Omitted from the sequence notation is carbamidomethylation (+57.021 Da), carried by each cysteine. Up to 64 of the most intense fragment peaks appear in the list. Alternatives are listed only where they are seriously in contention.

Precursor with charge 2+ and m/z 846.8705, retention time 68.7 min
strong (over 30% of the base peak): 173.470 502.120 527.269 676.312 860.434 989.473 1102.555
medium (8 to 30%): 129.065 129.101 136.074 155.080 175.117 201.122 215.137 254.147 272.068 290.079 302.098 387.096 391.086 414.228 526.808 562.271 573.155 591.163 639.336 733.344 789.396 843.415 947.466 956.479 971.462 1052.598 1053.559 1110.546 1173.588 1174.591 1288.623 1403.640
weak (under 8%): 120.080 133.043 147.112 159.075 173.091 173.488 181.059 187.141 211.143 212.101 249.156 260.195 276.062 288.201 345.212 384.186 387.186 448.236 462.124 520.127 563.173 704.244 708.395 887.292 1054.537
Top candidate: ECDDAIEALNNCIR
Estimated probability: 99%
Close rivals: none found
Modifications: only the fixed ones | Chemical formula: C66H109N21O27S2 | Precursor mass error: +1.3 ppm | Backbone bonds with an ion: 12 of 13 | Neutral mass: 1691.726 Da | Order taken from the database: E1-C2
Marked peaks: 133.043 is Imm-C(cam), 175.117 is y1, 272.068 is b2-H2O, 276.062 is internal CD, 288.201 is y2, 290.079 is b2, 302.098 is internal DDA, 387.096 is b3-H2O, 391.086 is internal CDD, 448.236 is y3, 462.124 is internal CDDA, 502.120 is b4-H2O, 520.127 is b4, 562.271 is y4, 563.173 is a5, 573.155 is b5-H2O, 591.163 is b5, 676.312 is y5, 704.244 is b6, 789.396 is y6, 843.415 is y7-NH3, 860.434 is y7, 971.462 is y8-H2O, 989.473 is y8, 1102.555 is y9, 1173.588 is y10, 1174.591 is y10 M+1, 1288.623 is y11, 1403.640 is y12

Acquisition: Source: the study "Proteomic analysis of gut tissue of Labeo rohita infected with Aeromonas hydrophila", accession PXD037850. Origin (species): Labeo rohita. Peptides were generated by digestion with trypsin. The peptide ions were fragmented by HCD; the mass spectrometer was Orbitrap Fusion.